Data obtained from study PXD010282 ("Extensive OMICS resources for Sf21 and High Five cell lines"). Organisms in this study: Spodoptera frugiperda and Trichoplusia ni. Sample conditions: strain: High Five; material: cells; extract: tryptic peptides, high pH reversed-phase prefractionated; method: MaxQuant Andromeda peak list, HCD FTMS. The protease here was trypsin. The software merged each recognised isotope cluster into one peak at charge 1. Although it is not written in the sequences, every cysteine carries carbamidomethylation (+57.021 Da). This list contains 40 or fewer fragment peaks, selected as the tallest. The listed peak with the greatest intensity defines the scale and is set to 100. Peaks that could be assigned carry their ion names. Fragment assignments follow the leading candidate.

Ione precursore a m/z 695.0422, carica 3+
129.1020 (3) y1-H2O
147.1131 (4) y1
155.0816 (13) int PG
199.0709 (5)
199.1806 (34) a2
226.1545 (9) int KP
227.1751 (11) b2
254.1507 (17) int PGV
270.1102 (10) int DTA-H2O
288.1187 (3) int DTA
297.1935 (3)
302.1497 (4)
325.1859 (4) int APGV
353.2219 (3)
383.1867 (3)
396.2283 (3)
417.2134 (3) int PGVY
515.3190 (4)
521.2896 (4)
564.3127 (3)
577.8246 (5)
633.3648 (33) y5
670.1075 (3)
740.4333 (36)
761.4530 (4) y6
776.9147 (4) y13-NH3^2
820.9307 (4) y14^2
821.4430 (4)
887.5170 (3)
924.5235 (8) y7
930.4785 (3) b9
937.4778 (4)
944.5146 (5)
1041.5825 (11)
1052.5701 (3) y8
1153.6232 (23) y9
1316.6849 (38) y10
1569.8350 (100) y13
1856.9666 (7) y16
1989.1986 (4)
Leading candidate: LLDTAPGVYTQYKPFLEK (confidence 99%)
PTMs: none; Intensity explained: 76%; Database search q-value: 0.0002; Order taken from the database: D3-T4, P6-V8, P14-E17